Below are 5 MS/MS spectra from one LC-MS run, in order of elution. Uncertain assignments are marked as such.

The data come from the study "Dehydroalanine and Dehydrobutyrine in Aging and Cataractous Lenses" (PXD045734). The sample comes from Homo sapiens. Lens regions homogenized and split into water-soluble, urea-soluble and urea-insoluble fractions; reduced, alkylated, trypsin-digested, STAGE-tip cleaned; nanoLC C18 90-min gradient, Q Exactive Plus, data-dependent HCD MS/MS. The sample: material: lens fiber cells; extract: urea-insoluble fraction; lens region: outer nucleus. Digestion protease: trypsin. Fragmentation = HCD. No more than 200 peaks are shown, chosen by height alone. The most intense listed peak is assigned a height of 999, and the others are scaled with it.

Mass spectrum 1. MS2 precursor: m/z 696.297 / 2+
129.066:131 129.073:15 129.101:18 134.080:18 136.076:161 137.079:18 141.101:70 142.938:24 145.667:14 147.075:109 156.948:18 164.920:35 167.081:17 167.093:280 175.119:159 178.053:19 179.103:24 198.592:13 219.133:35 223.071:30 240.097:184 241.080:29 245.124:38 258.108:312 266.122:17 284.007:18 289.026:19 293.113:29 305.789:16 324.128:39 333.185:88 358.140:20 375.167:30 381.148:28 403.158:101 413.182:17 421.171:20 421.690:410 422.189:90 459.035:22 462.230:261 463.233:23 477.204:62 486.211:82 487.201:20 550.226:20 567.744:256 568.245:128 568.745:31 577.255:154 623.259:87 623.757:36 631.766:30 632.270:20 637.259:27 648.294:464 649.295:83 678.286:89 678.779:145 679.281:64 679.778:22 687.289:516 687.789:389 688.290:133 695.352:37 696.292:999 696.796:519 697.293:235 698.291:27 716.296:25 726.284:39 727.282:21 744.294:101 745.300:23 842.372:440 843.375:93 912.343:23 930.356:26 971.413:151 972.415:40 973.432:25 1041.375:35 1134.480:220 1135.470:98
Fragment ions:
175.119,y1
333.185,y3
462.230,y4
577.255,y5
648.294,y6
842.372,y7
421.690,y7(2+)
971.413,y8
486.211,y8(2+)
1134.480,y9
567.744,y9(2+)
631.766,y10(2+)
258.108,b2
421.171,b3
744.294,b5
930.356,b7
245.124,y2-NH3
413.182,y7-NH3(2+)
477.204,y8-H2O(2+)
623.259,y10-NH3(2+)
240.097,b2-H2O
241.080,b2-NH3
403.158,b3-H2O
726.284,b5-H2O
912.343,b7-H2O
716.296,a5
687.289,parent-H2O(2+)
696.292,parent(2+)
266.122,internal-H[+57.0215]A
293.113,internal-YE
324.128,internal-EH[+57.0215]
381.148,internal-H[+57.0215]AD
136.076,imm Y
137.079,imm Y+i
422.189,y7(2+)+i
463.233,y4+i
568.245,y9(2+)+i
568.745,y9(2+)+2i
623.757,y10-NH3(2+)+i
632.270,y10(2+)+i
649.295,y6+i
687.789,parent-H2O(2+)+i
688.290,parent-H2O(2+)+2i
696.796,parent(2+)+i
697.293,parent(2+)+2i
727.282,b5-H2O+i
745.300,b5+i
843.375,y7+i
972.415,y8+i
First choice: EQYEH[+57.0215]ADEASR
Confidence in the match: favoured

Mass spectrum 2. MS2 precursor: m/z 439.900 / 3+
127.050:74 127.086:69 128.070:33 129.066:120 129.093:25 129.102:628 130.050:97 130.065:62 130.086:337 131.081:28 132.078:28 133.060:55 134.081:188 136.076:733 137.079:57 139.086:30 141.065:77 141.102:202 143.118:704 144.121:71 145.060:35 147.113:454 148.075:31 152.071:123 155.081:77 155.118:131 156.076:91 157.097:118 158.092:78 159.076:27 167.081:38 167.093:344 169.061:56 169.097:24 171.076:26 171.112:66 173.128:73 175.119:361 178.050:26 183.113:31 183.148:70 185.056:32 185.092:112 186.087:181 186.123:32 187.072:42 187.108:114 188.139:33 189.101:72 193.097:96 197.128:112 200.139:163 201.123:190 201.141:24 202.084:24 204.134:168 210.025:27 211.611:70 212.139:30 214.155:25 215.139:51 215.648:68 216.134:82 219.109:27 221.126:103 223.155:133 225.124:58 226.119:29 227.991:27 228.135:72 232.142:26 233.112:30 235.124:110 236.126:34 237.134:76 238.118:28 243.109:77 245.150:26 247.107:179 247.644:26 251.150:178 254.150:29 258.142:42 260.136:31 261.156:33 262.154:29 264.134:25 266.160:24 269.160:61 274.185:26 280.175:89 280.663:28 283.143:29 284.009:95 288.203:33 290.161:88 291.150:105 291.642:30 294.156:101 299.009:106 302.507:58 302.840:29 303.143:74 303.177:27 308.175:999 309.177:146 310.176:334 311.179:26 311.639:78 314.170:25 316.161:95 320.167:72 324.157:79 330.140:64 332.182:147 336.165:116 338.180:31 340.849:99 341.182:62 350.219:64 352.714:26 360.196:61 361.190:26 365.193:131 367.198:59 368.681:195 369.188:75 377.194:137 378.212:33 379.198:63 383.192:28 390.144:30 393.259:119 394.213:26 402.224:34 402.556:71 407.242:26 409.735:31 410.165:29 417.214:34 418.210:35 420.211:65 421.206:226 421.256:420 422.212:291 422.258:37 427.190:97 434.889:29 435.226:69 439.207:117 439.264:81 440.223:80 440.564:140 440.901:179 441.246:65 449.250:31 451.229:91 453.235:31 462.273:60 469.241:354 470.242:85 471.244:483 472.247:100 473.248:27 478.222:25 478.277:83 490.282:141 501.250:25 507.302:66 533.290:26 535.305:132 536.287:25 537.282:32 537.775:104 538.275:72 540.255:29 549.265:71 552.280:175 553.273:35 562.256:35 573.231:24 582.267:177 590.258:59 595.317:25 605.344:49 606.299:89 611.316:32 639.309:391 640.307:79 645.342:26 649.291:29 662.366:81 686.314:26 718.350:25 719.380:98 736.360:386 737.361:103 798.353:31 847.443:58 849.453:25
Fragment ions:
147.113,y1
261.156,y2
131.081,y2(2+)
606.299,y4
719.380,y5
360.196,y5(2+)
453.235,y6(2+)
595.317,y8(2+)
129.066,b2
449.250,b7(2+)
129.102,y1-H2O
130.086,y1-NH3
291.150,b5-H2O(2+)
291.642,b5-NH3(2+)
First choice: AGQRWIK[+57.0215]C[+57.0215]NK
Confidence in the match: outside chance
Could also be: [+57.0215]-AGQRWIKC[+57.0215]NK - outside chance

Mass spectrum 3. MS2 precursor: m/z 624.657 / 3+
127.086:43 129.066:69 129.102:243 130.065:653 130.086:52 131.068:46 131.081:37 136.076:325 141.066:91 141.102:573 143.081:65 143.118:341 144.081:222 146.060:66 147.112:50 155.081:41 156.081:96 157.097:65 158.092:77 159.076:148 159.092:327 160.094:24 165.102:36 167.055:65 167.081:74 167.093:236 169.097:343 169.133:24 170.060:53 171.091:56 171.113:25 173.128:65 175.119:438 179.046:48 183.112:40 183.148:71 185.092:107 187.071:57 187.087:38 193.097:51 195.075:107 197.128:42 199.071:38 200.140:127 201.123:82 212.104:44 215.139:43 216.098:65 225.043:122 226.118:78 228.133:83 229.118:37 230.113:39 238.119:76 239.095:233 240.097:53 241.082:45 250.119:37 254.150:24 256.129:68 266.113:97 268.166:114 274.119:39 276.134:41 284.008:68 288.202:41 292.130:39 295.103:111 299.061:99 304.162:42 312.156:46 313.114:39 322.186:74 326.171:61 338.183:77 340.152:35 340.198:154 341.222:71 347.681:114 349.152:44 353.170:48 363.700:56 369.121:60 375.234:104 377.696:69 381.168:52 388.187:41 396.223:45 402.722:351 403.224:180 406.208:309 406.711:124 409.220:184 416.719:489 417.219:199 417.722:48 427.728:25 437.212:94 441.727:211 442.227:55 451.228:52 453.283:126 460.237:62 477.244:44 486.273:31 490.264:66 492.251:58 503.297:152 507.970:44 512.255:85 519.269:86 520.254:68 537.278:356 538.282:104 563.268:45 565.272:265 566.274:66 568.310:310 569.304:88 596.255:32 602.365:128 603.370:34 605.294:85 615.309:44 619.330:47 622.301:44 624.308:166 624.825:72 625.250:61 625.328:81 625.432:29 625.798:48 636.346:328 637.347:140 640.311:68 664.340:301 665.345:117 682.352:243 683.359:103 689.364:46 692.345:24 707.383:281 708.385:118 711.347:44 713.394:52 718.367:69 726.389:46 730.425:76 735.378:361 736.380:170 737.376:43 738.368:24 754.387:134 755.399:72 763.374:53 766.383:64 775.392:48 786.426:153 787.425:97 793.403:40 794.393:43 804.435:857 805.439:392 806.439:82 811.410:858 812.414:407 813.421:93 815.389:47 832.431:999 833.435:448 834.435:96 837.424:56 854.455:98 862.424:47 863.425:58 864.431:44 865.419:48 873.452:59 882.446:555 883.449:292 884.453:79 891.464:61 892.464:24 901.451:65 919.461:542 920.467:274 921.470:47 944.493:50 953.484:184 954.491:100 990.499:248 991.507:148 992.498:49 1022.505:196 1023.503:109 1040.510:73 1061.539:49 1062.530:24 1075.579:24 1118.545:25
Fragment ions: no ion series assigned
First choice: unknown

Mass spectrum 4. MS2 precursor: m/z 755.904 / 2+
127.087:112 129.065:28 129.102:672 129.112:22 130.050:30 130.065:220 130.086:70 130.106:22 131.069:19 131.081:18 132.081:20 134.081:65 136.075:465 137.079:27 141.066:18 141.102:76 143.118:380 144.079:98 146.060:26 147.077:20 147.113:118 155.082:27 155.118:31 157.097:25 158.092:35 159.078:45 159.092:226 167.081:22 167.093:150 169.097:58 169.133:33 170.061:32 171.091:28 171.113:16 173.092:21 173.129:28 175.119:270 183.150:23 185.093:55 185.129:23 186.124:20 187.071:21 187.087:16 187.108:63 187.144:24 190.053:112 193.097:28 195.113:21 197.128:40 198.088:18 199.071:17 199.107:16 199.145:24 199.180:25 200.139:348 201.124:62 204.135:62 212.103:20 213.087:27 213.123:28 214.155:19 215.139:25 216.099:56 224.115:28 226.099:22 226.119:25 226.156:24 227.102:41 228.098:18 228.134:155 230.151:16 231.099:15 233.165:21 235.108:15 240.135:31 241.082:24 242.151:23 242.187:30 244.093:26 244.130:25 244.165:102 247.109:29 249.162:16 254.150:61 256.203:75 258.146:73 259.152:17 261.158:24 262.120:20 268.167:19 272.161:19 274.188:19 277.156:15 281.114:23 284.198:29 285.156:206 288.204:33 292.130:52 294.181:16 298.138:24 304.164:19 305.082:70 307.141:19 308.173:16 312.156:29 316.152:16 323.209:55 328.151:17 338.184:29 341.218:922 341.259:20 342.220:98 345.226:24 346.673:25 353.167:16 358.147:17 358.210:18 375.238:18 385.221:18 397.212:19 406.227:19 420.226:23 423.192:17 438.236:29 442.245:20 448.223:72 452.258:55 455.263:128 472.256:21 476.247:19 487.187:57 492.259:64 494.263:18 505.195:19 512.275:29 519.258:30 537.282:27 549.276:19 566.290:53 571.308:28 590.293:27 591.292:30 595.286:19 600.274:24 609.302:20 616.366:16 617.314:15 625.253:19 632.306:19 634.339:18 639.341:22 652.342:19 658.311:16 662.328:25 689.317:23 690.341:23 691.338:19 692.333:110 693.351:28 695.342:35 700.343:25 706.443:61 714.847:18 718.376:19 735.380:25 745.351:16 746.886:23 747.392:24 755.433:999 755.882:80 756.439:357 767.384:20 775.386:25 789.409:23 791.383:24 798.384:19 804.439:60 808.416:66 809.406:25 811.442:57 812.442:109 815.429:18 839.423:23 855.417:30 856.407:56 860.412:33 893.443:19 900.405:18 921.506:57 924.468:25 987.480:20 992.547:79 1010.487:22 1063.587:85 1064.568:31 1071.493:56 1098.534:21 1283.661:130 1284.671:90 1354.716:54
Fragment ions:
147.113,y1
438.236,y3
566.290,y4
695.342,y5
808.416,y6
921.506,y7
992.547,y8
1063.587,y9
1283.661,y11
1354.716,y12
157.097,b1
228.134,b2
285.156,b3
448.223,b4
519.258,b5
590.293,b6
130.086,y1-NH3
258.146,y2-NH3
420.226,y3-H2O
549.276,y4-NH3
791.383,y6-NH3
452.258,y7-H2O(2+)
129.102,a1
200.139,a2
746.886,parent-H2O(2+)
747.392,parent-NH3(2+)
292.130,internal-AGY
136.075,imm Y
137.079,imm Y+i
259.152,y2-NH3+i
1284.671,y11+i
First choice: [+57.0215]-VAGYAALLEQYQK
Confidence in the match: probable

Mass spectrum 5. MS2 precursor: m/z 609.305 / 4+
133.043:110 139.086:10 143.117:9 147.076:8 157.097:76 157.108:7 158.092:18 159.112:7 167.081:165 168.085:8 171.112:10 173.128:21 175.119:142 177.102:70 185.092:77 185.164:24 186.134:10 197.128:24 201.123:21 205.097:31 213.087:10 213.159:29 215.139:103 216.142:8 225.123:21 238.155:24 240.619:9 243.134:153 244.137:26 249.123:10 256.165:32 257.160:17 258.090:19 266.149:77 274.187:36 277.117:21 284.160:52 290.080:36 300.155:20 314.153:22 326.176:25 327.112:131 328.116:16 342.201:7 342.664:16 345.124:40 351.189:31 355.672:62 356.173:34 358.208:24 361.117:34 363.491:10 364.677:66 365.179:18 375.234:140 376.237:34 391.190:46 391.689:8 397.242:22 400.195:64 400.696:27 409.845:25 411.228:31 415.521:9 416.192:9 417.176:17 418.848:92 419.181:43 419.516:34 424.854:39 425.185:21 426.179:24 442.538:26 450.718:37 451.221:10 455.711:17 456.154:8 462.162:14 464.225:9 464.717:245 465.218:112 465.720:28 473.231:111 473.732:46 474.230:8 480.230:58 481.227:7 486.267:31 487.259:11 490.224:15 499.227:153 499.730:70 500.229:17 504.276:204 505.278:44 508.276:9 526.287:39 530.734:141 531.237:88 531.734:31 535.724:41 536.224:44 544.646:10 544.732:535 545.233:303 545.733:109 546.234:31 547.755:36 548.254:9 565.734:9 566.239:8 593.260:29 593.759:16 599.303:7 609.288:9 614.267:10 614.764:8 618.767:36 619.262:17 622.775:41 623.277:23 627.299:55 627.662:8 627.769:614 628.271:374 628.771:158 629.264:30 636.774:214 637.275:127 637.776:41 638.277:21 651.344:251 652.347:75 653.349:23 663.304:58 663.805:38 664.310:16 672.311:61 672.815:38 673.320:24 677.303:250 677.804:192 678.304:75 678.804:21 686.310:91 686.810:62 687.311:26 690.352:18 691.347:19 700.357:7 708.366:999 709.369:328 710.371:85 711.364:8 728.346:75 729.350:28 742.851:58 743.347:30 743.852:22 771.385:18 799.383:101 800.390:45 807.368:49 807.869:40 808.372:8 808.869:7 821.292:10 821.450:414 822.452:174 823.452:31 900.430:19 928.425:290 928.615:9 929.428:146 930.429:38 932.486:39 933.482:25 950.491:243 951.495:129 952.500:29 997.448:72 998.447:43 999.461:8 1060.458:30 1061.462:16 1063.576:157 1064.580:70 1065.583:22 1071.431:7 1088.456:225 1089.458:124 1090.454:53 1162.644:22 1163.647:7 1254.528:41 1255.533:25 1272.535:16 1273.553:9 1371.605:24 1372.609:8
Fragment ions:
175.119,y1
274.187,y2
375.234,y3
504.276,y4
651.344,y5
326.176,y5(2+)
708.366,y6
821.450,y7
411.228,y7(2+)
950.491,y8
1063.576,y9
1162.644,y10
351.189,b2
480.230,b3
240.619,b3(2+)
627.299,b4
314.153,b4(2+)
728.346,b5
364.677,b5(2+)
799.383,b6
400.195,b6(2+)
928.425,b7
464.717,b7(2+)
1088.456,b8
544.732,b8(2+)
363.491,b8(3+)
593.260,b9(2+)
1272.535,b10
636.774,b10(2+)
424.854,b10(3+)
1371.605,b11
686.310,b11(2+)
742.851,b12(2+)
807.368,b13(2+)
157.108,y1-H2O
158.092,y1-NH3
257.160,y2-NH3
358.208,y3-NH3
486.267,y4-H2O
690.352,y6-H2O
932.486,y8-H2O
355.672,b5-H2O(2+)
391.190,b6-H2O(2+)
455.711,b7-H2O(2+)
1071.431,b8-NH3
535.724,b8-H2O(2+)
1254.528,b10-H2O
627.769,b10-H2O(2+)
677.303,b11-H2O(2+)
599.303,a4
771.385,a6
900.430,a7
1060.458,a8
143.117,internal-LG-CO
157.097,internal-PS-CO
167.081,internal-PS-H2O
171.112,internal-LG
173.128,internal-TV-CO
177.102,internal-GF-CO
185.092,internal-PS
185.164,internal-VL-CO
201.123,internal-TV
205.097,internal-GF
213.159,internal-VL
215.139,internal-LE-CO
225.123,internal-LE-H2O
243.134,internal-LE
249.123,internal-FT
258.090,internal-C[+57.0215]P
266.149,internal-PSV-H2O
277.117,internal-EF
284.160,internal-PSV
290.080,internal-EC[+57.0215]
300.155,internal-ELG
327.112,internal-C[+57.0215]PS-H2O
342.201,internal-VLE
345.124,internal-C[+57.0215]PS
361.117,internal-AEC[+57.0215]
397.242,internal-PSVL
462.162,internal-TAEC[+57.0215]
526.287,internal-PSVLE
133.043,imm C(cam)
168.085,internal-PS-H2O+i
216.142,internal-LE-CO+i
244.137,internal-LE+i
328.116,internal-C[+57.0215]PS-H2O+i
356.173,b5-H2O(2+)+i
365.179,b5(2+)+i
376.237,y3+i
391.689,b6-H2O(2+)+i
400.696,b6(2+)+i
425.185,b10(3+)+i
465.218,b7(2+)+i
465.720,b7(2+)+2i
505.278,y4+i
536.224,b8-H2O(2+)+i
545.233,b8(2+)+i
545.733,b8(2+)+2i
546.234,b8(2+)+3i
593.759,b9(2+)+i
628.271,b10-H2O(2+)+i
628.771,b10-H2O(2+)+2i
637.275,b10(2+)+i
637.776,b10(2+)+2i
638.277,b10(2+)+3i
652.347,y5+i
653.349,y5+2i
677.804,b11-H2O(2+)+i
678.304,b11-H2O(2+)+2i
678.804,b11-H2O(2+)+3i
686.810,b11(2+)+i
687.311,b11(2+)+2i
709.369,y6+i
710.371,y6+2i
729.350,b5+i
743.347,b12(2+)+i
743.852,b12(2+)+2i
800.390,b6+i
807.869,b13(2+)+i
808.372,b13(2+)+2i
808.869,b13(2+)+3i
822.452,y7+i
823.452,y7+2i
929.428,b7+i
930.429,b7+2i
933.482,y8-H2O+i
951.495,y8+i
952.500,y8+2i
1061.462,a8+i
1064.580,y9+i
1065.583,y9+2i
1089.458,b8+i
1090.454,b8+2i
1163.647,y10+i
1255.533,b10-H2O+i
1372.609,b11+i
First choice: RH[+57.0215]EFTAEC[+57.0215]PSVLELGFETVR
Confidence in the match: outside chance
Could also be: [+57.0215]-RHEFTAEC[+57.0215]PSVLELGFETVR - outside chance